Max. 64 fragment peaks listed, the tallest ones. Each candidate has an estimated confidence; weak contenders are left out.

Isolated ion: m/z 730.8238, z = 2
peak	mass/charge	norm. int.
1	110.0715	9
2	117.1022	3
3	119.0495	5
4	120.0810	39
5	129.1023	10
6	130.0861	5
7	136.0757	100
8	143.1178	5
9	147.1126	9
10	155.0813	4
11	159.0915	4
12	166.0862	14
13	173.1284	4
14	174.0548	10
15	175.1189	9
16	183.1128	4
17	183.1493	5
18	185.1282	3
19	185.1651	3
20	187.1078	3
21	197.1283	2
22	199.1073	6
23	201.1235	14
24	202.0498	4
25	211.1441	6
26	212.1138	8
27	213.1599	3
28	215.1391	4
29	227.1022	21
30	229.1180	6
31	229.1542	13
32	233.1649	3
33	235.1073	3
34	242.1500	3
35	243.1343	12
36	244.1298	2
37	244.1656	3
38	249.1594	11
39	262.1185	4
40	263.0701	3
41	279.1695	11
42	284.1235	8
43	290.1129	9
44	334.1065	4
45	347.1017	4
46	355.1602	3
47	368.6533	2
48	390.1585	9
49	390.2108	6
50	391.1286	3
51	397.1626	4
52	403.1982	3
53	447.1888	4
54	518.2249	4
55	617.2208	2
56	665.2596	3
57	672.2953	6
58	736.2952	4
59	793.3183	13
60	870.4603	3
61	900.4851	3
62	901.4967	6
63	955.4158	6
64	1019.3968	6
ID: W(diox)AIDM(ox)AGPEYIF - probable
Elemental formula: C68H93N13O21S | Calculated monoisotopic mass: 1459.6330 Da | Intensity explained: 60% | Bonds covered: 8 of 11 | Protein: DNA topoisomerase I (LOC118273729, A0A2H1WTL6) | Protein positions: 918-929 | Taxon: Spodoptera frugiperda | Order not shown by the fragments: W1-A2, P8-Y10
Matched peaks:
- y1, 166.0862
- y2, 279.1695
- b2, 290.1129
- b3, 403.1982
- b4, 518.2249
- b5, 665.2596
- b6, 736.2952
- b7, 793.3183
- b6-CH4SO, 672.2953
- b9-CH4SO, 955.4158
- a2, 262.1185
- GP internal, 155.0813
- AI internal, 185.1282
- PE-CO internal, 199.1073
- ID-CO internal, 201.1235
- PE internal, 227.1022
- ID internal, 229.1180
- DM(ox) internal, 263.0701
- GPE internal, 284.1235
- DM(ox)A internal, 334.1065
- AGPE internal, 355.1602
- DM(ox)AG internal, 391.1286
- AIDM(ox) internal, 447.1888
- imm(F), 120.0810
- imm(Y), 136.0757
- imm(W), 159.0915

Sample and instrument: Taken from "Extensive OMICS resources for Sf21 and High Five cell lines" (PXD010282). Organisms in this study: Spodoptera frugiperda and Trichoplusia ni. Sample details: strain: Sf21; material: cells; extract: tryptic peptides, high pH reversed-phase prefractionated; method: MaxQuant Andromeda peak list, HCD FTMS. The digest was prepared with trypsin. Processing: isotope clusters collapsed and converted to charge 1; other peaks left as measured.